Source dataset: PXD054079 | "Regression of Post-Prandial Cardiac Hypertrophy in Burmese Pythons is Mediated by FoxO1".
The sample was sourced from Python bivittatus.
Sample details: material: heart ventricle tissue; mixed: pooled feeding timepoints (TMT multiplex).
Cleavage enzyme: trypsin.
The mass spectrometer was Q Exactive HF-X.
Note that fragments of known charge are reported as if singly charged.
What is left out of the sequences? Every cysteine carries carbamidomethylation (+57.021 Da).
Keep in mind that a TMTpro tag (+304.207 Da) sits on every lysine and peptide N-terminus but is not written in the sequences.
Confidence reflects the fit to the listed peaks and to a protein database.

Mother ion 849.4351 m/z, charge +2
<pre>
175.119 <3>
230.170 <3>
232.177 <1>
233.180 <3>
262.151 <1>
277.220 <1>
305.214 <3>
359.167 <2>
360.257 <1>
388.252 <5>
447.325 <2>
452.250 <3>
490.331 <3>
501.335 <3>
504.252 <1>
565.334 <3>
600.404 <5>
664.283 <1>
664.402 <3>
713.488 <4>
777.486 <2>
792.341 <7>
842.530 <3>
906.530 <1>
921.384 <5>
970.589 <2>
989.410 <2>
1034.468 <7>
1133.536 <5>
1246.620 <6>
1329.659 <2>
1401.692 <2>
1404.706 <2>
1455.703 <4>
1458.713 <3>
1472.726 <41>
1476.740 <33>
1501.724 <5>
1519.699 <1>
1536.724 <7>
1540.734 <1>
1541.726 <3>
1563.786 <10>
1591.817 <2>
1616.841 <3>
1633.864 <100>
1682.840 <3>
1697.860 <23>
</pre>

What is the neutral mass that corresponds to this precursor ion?
M = (m/z − 1.00728) × 2 = 1696.856 Da.

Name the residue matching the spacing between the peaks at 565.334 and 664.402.
Between the peaks lies a gap of 99.068, matching valine (V), for which the residue mass is 99.068.

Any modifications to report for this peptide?
Affirmative: oxidation on M1.

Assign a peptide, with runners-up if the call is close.
M(ox)LVIEQCQNSR [99%]

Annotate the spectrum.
{"prec+": 1697.860, "y8+": 1034.468, "y6+": 792.341, "y10+": 1246.620, "b3-CH4SO+": 600.404, "y9+": 1133.536, "y7+": 921.384, "b4-CH4SO+": 713.488, "b2-CH4SO+": 501.335, "b3+": 664.402, "b1+": 452.250, "y1+": 175.119, "b5-CH4SO+": 842.530, "whole tag": 305.214, "b2+": 565.334, "b4+": 777.486, "b6-CH4SO+": 970.589, "y3-NH3+": 359.167, "b5+": 906.530, "y5+": 664.283, "y4+": 504.252, "y2+": 262.151}

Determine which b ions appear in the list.
b1, b2, b3, b4 and b5.

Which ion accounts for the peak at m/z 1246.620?
m/z 1246.620 corresponds to y10+, i.e. the last 10 residues (LVIEQCQNSR), charge 1+.